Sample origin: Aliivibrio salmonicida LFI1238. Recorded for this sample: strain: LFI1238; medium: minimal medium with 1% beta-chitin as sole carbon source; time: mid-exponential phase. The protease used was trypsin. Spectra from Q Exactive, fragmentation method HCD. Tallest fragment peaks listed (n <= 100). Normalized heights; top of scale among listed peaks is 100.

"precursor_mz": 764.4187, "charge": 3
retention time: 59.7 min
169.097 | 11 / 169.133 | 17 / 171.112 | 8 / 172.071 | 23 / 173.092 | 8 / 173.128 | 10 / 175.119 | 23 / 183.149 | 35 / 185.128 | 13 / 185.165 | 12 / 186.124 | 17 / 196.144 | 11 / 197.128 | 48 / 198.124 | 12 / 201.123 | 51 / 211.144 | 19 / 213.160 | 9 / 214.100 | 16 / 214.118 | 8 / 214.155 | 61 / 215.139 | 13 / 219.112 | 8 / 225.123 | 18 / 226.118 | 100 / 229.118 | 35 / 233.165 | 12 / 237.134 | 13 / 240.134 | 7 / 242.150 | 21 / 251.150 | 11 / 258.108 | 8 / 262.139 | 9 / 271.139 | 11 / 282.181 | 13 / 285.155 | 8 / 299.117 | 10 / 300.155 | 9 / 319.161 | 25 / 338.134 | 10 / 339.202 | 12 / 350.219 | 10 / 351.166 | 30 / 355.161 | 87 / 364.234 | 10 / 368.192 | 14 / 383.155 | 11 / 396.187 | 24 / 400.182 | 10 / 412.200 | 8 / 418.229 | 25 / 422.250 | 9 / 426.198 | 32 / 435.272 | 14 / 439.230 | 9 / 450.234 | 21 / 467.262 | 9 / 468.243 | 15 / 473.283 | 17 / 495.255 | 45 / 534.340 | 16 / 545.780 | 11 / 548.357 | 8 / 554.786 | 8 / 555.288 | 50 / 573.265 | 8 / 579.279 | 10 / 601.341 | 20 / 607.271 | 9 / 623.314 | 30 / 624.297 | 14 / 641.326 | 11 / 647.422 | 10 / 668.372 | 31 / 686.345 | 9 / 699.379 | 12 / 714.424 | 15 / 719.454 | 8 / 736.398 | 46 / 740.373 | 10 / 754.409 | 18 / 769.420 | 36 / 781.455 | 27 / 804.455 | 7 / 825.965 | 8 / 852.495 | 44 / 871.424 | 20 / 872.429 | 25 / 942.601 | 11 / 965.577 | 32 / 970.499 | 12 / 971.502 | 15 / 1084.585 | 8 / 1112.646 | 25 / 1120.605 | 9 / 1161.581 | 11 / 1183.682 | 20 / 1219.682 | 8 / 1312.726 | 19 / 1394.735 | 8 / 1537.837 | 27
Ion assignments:
  214.155 a2
  225.123 b2-17
  242.150 b2
  262.139 y2
  271.139 int GNV
  285.155 int IGN
  319.161 y3
  339.202 int LPQ
  350.219 int LHV
  355.161 int PQE
  364.234 int ILH
  396.187 b4-17
  400.182 int GNVE
  418.229 y4
  422.250 int HVGK
  426.198 int PQEA
  435.272 int AILH
  468.243 int ELPQ
  495.255 b5-17
  555.288 y5
  573.265 int PQEAF
  623.314 b6-18
  624.297 b6-17
  641.326 b6
  668.372 y6
  736.398 b7-18
  754.409 b7
  769.420 y14^2
  781.455 y7
  825.965 y15^2
  852.495 y8
  965.577 y9
  1112.646 y10
  1161.581 b11-18
  1183.682 y11
  1312.726 y12
  1537.837 y14
Candidates, best first:
  QIGNVELPQEAFLAILHVGKD, 99%
Chemical formula: C104H167N27O31
Calculated mass: 2290.2321 Da
Error: +0.9 ppm
Explained intensity: 48%
Bond coverage: 14 of 20
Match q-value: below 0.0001
Taxon: Aliivibrio salmonicida
Observed mass: 2290.234 Da
Order not shown by the fragments: Q1-I2, G3-E6, P8-Q9, K20-D21
Likely also present: ATANAEFGNAASVLVGDFIYTR (3+), giving b2 173.092, y1 175.119, y3 439.230, y5 699.379, y7 871.424, y8 970.499